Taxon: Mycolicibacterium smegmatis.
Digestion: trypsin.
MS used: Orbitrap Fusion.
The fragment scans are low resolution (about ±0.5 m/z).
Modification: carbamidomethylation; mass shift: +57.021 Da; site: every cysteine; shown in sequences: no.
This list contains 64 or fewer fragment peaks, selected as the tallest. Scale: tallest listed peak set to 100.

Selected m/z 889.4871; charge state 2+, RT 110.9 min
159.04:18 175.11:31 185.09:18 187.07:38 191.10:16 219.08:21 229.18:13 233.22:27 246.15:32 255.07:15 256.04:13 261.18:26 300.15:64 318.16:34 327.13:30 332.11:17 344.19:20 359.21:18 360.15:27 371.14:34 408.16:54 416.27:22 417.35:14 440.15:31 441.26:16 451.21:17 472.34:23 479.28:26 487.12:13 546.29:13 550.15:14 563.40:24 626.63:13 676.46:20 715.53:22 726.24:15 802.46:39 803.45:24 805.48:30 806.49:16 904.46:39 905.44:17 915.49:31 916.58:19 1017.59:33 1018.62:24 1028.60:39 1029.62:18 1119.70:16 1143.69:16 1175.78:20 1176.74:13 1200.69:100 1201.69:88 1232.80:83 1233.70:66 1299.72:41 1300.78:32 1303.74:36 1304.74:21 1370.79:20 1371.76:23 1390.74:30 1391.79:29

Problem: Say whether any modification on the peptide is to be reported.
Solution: Yep: oxidation on M3.

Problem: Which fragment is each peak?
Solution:
175.11 y1 +R
246.15 y2 +A
359.21 y3 +L
472.34 y4 +L
715.53 y6 +GW
802.46 y7 +S
915.49 y8 +L
1028.60 y9 +L
1143.69 y10 +D
1200.69 y11 +G
1299.72 y12 +V
1370.79 y13 +A
261.18 b2 +FL
408.16 b3 +M[+15.9949]
479.28 b4 +A
229.18 y2-NH3
233.22 a2
451.21 a4
159.04 Imm-W
803.45 y7 M+1
916.58 y8 M+1
1029.62 y9 M+1
1201.69 y11 M+1
1300.78 y12 M+1

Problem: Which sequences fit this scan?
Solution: FLM[+15.9949]AVGDLLSGWLLAR
P(correct): 99%